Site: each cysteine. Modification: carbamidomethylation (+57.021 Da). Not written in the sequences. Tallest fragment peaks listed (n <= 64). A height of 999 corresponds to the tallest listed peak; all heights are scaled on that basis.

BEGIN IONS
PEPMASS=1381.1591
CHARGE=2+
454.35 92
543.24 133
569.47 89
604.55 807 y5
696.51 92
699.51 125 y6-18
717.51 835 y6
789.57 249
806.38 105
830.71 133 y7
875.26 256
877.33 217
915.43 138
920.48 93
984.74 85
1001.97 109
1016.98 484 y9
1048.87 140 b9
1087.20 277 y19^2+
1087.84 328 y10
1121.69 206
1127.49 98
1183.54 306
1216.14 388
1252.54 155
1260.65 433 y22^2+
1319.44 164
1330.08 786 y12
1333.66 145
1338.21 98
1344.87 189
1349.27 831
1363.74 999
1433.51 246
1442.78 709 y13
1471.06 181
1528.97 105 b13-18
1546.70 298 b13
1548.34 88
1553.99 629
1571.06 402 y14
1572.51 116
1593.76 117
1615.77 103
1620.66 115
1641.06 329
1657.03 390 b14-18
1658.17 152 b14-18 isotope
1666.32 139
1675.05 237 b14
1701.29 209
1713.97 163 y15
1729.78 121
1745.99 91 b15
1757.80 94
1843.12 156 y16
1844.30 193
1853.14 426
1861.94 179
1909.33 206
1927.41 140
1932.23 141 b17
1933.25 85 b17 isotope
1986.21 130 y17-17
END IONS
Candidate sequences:
* LQM(+15.99)EAGLCEE(+14.02)QLNQADALLQSDVR (confidence 85%)
* LQM(+15.99)EAGLCE(+14.02)EQLNQADALLQSDVR (confidence 5%)
The site of the modification is ambiguous.
Intensity explained: 46%
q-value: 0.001
From protein: Plectin (PLEC, Q15149)
Position in protein: 538-561
Organism: Homo sapiens
Residues whose order the peaks leave open: L1-Q2, M3-A5, G6-C8, D16-A17, Q20-R24

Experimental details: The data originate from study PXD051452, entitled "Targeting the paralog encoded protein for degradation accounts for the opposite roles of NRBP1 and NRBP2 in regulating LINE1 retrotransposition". Organism of origin: Homo sapiens. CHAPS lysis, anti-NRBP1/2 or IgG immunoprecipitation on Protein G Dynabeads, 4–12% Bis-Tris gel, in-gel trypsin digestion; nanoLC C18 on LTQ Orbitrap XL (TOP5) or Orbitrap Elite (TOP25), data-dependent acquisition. Sample conditions: strain: MCF-7; material: cells; extract: immunoprecipitate, in-gel trypsin digest. Proteins were cut into peptides with trypsin. Fragments were measured at unit resolution, so match them within 0.5 m/z.